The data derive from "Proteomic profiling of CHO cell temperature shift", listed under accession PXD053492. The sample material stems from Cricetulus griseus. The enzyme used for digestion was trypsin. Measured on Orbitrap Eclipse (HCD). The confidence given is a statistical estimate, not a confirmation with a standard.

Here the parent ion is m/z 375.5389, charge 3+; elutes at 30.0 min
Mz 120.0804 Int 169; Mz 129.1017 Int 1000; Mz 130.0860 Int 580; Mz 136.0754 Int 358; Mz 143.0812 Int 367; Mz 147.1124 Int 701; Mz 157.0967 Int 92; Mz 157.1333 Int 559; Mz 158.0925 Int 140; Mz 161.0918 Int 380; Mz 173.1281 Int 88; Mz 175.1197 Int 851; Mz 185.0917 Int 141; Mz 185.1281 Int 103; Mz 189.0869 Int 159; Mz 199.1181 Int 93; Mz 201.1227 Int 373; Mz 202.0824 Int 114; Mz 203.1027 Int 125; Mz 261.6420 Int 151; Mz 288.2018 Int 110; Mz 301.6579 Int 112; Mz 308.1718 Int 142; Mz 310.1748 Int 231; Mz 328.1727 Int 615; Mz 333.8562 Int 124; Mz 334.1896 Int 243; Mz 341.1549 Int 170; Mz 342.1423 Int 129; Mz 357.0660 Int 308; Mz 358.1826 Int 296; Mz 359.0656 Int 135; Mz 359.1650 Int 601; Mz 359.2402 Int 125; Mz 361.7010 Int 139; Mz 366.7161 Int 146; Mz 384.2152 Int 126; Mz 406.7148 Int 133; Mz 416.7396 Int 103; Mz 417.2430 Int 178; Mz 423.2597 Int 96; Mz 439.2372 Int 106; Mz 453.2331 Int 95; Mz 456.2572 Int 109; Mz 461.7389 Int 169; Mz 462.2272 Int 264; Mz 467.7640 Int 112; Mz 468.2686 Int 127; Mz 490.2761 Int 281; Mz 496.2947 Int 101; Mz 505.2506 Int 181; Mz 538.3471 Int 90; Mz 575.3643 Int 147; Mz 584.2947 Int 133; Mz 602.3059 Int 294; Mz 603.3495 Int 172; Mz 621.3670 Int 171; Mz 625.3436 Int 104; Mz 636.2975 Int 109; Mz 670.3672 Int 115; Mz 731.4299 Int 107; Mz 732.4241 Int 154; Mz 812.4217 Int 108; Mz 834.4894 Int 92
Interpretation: ALQDQIHTAK
How sure: fairly confident
Modifications: none | Calculated monoisotopic mass: 1123.5986 Da | Precursor error: -3.3 ppm | Intensity explained: 29% | Bonds covered: 4 of 9 | Neutral mass: 1123.595 Da
Marked peaks:
147.1124 y1
456.2572 y4
812.4217 y7
406.7148 y7^2
185.1281 b2
129.1017 y1-H2O
130.0860 y1-NH3
201.1227 y2-NH3
461.7389 y8-H2O^2
462.2272 y8-NH3^2
157.1333 a2